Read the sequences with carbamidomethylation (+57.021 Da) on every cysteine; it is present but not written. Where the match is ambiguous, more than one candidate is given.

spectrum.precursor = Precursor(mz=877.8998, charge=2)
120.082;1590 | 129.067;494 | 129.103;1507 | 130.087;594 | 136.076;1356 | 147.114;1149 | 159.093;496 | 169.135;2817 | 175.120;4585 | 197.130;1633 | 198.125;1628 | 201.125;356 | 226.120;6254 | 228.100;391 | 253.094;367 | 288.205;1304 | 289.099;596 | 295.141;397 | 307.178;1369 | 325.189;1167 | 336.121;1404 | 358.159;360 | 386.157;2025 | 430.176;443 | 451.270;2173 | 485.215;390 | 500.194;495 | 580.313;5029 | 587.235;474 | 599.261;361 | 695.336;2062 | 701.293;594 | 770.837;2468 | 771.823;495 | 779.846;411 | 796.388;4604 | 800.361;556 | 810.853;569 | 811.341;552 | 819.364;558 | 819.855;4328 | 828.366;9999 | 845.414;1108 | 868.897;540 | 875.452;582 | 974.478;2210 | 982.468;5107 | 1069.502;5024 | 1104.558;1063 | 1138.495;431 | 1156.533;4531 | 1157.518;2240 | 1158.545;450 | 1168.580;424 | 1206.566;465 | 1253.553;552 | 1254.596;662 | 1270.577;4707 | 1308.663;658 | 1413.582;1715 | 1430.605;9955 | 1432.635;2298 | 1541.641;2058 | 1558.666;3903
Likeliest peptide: VPQCNSSWTDEYIR [99%]
Elemental formula: C75H111N21O26S
Precursor error: +6.9 ppm
Intensity explained: 77%
Order taken from the database: none
Fragment annotation: 136.076 immonium Y, 159.093 immonium W, 169.135 a2, 175.120 y1, 197.130 b2, 198.125 internal PQ-CO, 226.120 internal PQ, 288.205 y2, 289.099 internal QC, 307.178 b3-H2O, 325.189 b3, 451.270 y3, 500.194 internal PQCN, 580.313 y4, 599.261 b5, 695.336 y5, 770.837 y12-H2O^2+, 796.388 y6, 819.364 y13-H2O^2+, 819.855 y13-NH3^2+, 828.366 y13^2+, 868.897 precursor-H2O^2+, 982.468 y7, 1069.502 y8, 1156.533 y9, 1253.553 y10-NH3, 1270.577 y10, 1413.582 y11-NH3, 1430.605 y11, 1541.641 y12-NH3, 1558.666 y12

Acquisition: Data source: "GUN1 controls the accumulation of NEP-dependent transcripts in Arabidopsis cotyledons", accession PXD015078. Origin (species): Arabidopsis thaliana. Experimental condition: strain: Col-0; genotype: wild type; material: seedlings (cotyledons); treatment: lincomycin; time: 6 days after sowing; extract: soluble protein fraction. The proteins were cleaved with trypsin. The data come from Q Exactive.